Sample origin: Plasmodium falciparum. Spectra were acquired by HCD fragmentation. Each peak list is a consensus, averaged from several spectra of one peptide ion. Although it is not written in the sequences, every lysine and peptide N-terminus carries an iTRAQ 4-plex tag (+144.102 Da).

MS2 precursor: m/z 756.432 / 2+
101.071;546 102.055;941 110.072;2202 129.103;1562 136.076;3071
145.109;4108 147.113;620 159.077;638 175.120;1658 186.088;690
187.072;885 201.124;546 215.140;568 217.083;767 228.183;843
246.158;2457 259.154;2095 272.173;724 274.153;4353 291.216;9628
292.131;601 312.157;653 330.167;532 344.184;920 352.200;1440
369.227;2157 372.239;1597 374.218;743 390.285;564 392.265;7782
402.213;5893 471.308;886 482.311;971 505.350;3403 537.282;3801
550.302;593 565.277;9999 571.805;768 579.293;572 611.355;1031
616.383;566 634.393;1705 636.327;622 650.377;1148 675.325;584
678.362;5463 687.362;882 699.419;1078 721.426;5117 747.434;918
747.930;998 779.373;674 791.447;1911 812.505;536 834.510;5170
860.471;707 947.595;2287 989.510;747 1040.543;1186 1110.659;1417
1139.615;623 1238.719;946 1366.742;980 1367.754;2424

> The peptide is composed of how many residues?
A total of 10 residues.

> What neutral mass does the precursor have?
The m/z less the proton mass (1.00728), all multiplied by 2, is 1510.849 Da.

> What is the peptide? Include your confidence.
EQYILSEITK
P(correct): 0.99

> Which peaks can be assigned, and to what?
imm(Q) 101.071, imm(E) 102.055, imm(Y) 136.076, intact tag 145.109, internal LS 201.124, internal IT 215.140, internal SE 217.083, a1 246.158, b1 274.153, y1 291.216, internal QY 292.131, internal LSE-H2O 312.157, internal LSE 330.167, internal EIT 344.184, a2 374.218, y2 392.265, b2 402.213, y3 505.350, a3 537.282, b3 565.277, y9-NH3++ 611.355, y4-H2O 616.383, y4 634.393, b4 678.362, y5 721.426, prec-H2O++ 747.434, prec-NH3++ 747.930, b5 791.447, y6 834.510, b6-H2O 860.471, y7 947.595, b7-H2O 989.510, y8 1110.659, y9 1238.719

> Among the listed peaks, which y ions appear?
y1, y2, y3, y4, y5, y6, y7, y8 and y9.